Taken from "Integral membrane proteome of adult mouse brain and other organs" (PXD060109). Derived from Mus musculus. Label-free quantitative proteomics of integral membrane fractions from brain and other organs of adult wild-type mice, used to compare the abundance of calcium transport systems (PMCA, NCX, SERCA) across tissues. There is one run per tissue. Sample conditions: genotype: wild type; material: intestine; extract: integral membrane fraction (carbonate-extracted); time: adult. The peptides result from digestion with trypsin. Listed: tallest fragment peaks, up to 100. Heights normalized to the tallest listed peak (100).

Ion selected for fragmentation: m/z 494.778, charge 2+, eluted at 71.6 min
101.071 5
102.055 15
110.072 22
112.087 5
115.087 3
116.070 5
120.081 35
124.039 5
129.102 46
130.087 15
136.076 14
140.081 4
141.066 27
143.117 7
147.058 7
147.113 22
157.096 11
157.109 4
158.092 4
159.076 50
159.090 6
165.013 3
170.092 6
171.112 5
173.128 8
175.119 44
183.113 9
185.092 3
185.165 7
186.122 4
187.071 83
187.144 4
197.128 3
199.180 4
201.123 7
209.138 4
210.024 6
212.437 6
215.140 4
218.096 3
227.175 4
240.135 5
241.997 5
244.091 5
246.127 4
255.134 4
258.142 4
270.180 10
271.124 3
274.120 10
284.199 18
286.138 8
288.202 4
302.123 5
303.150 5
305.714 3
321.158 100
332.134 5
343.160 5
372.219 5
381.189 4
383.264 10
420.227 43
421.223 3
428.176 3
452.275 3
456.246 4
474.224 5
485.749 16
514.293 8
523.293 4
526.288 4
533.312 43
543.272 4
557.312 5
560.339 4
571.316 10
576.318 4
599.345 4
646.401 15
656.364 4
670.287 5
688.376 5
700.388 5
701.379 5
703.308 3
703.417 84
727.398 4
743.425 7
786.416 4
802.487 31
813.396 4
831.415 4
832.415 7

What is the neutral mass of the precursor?
It comes to 987.541 Da, via (m/z − 1.00728) × 2.

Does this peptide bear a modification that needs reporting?
Yes. To be listed: propionamide on C8.

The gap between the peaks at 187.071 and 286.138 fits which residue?
The gap amounts to 99.067; the matching residue is valine (V) at residue mass 99.068.

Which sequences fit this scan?
1) GEVGLLVC(+71.04)K 90%

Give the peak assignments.
321.158 → y2
703.417 → y6
187.071 → b2
159.076 → a2
129.102 → y1-H2O
420.227 → y3
533.312 → y4
802.487 → y7
147.113 → y1
284.199 → int GLL
646.401 → y5
130.087 → y1-NH3
102.055 → Imm-E
157.096 → int VG
274.120 → int VC(+71.04)
270.180 → int VGL
383.264 → int VGLL
286.138 → b3
143.117 → int GL-CO
303.150 → y2-H2O
343.160 → b4
171.112 → int GL
199.180 → int LL-CO
246.127 → int VC(+71.04)-CO
258.142 → a3
456.246 → b5
227.175 → int LL

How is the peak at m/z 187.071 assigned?
What appears at m/z 187.071 is b2, namely the first 2 residues (GE), charge 1+.

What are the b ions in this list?
b2, b3, b4 and b5.

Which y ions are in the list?
y1, y2, y3, y4, y5, y6 and y7.